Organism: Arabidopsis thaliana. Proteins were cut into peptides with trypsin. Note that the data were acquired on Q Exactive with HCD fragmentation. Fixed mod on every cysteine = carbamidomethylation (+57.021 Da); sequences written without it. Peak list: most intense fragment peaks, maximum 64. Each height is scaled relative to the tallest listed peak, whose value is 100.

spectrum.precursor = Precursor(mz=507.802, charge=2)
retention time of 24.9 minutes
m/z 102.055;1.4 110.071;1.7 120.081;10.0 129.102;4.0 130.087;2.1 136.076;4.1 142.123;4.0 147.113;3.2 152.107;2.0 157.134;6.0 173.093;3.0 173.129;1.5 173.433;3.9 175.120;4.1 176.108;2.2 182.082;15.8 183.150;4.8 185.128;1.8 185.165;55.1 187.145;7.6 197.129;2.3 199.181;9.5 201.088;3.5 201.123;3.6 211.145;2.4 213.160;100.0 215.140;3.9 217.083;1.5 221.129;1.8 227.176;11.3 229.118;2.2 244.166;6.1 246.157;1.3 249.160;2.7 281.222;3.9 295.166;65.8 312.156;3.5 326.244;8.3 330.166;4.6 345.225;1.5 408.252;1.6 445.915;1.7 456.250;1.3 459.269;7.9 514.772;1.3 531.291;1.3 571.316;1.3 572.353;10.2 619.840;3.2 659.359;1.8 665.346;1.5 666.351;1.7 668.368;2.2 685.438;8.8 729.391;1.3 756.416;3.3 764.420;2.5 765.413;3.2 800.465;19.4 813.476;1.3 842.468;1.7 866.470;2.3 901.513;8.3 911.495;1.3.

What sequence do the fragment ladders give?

The precursor, m/z 507.802 with charge state 2+, has neutral mass 1013.589 Da.

y ladder, read from the C-terminal end, beginning with water plus a proton (19.018):
y1 175.120: +156.102 = R
y2 246.157: +71.037 = A
y3 345.225: +99.068 = V
y4 459.269: +114.044 = N
y5 572.353: +113.084 = L/I
y6 685.438: +113.085 = L/I
y7 800.465: +115.027 = D
y8 901.513: +101.048 = T
Spacing between the final y ion and MH+: 113.08 = L/I

b series, read from the N-terminus, starting from a proton (1.007):
b2 215.140: +214.133 = tentatively L/I + T, order unknown
b3 330.166: +115.026 = D

matched_peptide = LTDLLNVAR; calculated_mass = 1013.587 Da. The ladders do not distinguish L from I.

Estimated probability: 0.99
Interpreted peaks: 800.465 [y7], 572.353 [y5], 685.438 [y6], 901.513 [y8], 459.269 [y4], 187.145 [a2], 330.166 [b3], 175.120 [y1], 215.140 [b2], 312.156 [b3-H2O], 197.129 [b2-H2O], 345.225 [y3], 246.157 [y2]